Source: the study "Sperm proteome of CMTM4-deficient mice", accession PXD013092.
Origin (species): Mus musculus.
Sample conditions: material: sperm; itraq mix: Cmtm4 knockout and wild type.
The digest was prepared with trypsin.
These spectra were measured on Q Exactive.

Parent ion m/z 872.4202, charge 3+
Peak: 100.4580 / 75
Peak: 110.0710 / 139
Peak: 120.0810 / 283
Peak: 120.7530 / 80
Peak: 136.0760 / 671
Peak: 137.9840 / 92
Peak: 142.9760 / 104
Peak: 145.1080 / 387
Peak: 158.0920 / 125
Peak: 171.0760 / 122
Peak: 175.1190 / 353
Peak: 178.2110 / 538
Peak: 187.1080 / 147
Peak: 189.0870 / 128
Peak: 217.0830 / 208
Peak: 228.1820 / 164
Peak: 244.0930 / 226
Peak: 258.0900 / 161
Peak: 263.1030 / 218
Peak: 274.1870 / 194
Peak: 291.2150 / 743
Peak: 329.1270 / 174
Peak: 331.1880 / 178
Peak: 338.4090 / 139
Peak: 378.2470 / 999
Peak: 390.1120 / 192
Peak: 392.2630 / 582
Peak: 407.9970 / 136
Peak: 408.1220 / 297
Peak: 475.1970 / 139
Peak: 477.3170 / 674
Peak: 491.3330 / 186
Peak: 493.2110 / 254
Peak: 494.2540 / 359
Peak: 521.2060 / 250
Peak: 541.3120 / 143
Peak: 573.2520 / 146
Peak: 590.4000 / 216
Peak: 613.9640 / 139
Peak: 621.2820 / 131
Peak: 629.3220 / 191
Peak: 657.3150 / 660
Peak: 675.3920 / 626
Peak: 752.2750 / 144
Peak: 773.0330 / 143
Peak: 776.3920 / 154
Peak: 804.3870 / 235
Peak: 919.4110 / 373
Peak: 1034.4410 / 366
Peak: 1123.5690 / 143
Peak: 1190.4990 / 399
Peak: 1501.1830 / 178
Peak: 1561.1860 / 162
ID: (itraq4)-WYYFDDSSVSTASEDQIVSK(itraq4)
ID confidence: 0.99
Molecular formula: C112[13C]6H171N25[15N]2O40
Precursor error: +2.6 ppm
Bond coverage: 10 of 19
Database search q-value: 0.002
Source protein: Ubiquitin carboxyl-terminal hydrolase 15 (Usp15, Q8R5H1)
Taxon: Mus musculus
Order taken from the database: S7-Q16
Assigned peaks:
m/z 378.25: y2
m/z 291.22: y1
m/z 477.32: y3
m/z 136.08: Y immonium
m/z 657.32: b3
m/z 1190.50: b8-H2O
m/z 145.11: tag ion
m/z 919.41: b5
m/z 1034.44: b6
m/z 494.25: b2
m/z 120.08: F immonium
m/z 804.39: b4
m/z 244.09: int DQ
m/z 263.10: int FD
m/z 590.40: y4
m/z 217.08: int SE
m/z 274.19: y1-NH3
m/z 629.32: a3
m/z 331.19: b1
m/z 776.39: a4
m/z 187.11: int SV
m/z 189.09: int ST
m/z 171.08: int ST-H2O